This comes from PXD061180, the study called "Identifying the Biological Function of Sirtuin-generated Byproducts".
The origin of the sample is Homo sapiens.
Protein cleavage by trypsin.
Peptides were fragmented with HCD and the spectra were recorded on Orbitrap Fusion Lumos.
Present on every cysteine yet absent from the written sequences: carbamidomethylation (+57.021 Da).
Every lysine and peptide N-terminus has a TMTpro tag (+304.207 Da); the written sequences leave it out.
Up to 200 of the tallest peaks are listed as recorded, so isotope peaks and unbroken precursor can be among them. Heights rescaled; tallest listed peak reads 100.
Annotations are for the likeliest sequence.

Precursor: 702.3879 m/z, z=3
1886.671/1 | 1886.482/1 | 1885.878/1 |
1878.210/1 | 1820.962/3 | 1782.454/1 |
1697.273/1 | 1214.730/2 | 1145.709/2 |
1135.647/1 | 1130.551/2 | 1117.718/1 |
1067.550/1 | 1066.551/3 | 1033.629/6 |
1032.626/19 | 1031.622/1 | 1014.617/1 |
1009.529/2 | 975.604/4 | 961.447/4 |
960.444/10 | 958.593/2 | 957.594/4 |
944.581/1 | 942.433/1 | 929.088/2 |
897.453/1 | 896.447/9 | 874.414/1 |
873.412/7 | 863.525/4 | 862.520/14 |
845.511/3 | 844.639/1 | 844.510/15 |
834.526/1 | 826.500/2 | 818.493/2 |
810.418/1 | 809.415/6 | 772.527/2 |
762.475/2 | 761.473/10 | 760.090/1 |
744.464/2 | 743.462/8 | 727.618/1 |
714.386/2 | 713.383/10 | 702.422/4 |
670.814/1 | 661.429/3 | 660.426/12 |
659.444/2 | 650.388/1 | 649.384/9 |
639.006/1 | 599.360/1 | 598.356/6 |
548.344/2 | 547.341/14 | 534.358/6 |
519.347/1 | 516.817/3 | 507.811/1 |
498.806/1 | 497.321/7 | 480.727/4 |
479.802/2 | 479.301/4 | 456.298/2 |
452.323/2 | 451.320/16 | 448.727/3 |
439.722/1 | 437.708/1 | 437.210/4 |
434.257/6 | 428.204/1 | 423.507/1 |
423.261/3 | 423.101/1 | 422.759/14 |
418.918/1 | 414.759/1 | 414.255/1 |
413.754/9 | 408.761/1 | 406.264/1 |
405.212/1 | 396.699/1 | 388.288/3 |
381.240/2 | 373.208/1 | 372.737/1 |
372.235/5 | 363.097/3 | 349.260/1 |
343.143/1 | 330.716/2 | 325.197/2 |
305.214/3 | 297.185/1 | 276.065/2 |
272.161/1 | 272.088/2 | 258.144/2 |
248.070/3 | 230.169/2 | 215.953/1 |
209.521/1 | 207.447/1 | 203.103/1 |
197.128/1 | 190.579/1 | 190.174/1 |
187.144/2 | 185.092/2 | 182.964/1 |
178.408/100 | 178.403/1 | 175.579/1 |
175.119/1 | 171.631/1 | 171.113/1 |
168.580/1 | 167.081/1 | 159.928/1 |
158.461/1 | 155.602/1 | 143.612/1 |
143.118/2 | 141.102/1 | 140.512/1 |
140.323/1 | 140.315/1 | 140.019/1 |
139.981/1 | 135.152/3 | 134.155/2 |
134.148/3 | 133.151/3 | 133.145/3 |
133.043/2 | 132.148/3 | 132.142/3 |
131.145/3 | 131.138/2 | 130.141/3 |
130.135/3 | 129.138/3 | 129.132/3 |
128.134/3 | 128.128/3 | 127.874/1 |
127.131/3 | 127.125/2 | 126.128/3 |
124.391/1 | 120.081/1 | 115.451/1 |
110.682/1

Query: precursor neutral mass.
Neutral mass = 3 × (m/z − 1.00728) = 2104.142 Da.

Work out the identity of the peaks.
reporter ion = 126.128, reporter ion = 127.125, reporter ion = 127.131, reporter ion = 128.128, reporter ion = 128.134, reporter ion = 129.132, reporter ion = 129.138, reporter ion = 130.135, reporter ion = 130.141, reporter ion = 131.138, reporter ion = 131.145, reporter ion = 132.142, reporter ion = 132.148, imm(C(cam)) = 133.043, reporter ion = 133.145, reporter ion = 133.151, reporter ion = 134.148, reporter ion = 134.155, reporter ion = 135.152, int. LG-CO = 143.118, int. LG = 171.113, int. TT-H2O = 185.092, int. TT = 203.103, int. SC = 248.070, int. GLS = 258.144, int. TLG = 272.161, int. CD = 276.065, intact tag = 305.214, int. SCD = 363.097, int. TTLG = 373.208, y4-CH4SO++ = 405.212, a1 = 406.264, int. CDM(ox) = 423.101, y4-H2O++ = 428.204, b1 = 434.257, y4++ = 437.210, y4++ 13C = 437.708, y5-CH4SO++ = 448.727, y1 = 451.320, y1 13C = 452.323, y5++ = 480.727, a2 = 519.347, y2-CH4SO = 534.358, b2 = 547.341, b2 13C = 548.344, y2 = 598.356, y2 13C = 599.360, y3-CH4SO = 649.384, y3-CH4SO 13C = 650.388, b3 = 660.426, b3 13C = 661.429, y3 = 713.383, y3 13C = 714.386, b4-H2O = 743.462, b4-H2O 13C = 744.464, b4 = 761.473, b4 13C = 762.475, y4-CH4SO = 809.415, y4-CH4SO 13C = 810.418, a5 = 834.526, b5-H2O = 844.510, b5-H2O 13C = 845.511, b5 = 862.520, b5 13C = 863.525, y4 = 873.412, y4 13C = 874.414, y5-CH4SO = 896.447, y5-CH4SO 13C = 897.453, y5-H2O = 942.433, b6-H2O = 957.594, b6-H2O 13C = 958.593, y5 = 960.444, y5 13C = 961.447, b6 = 975.604, y6-CH4SO = 1009.529, b7-H2O = 1014.617, b7 = 1032.626, b7 13C = 1033.629, y7-CH4SO = 1066.551, y7-CH4SO 13C = 1067.550, a8 = 1117.718, y7 = 1130.551, b8 = 1145.709, b9-H2O = 1214.730

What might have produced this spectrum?
EILTTLGLSCDM(ox)K (near certain, 99%)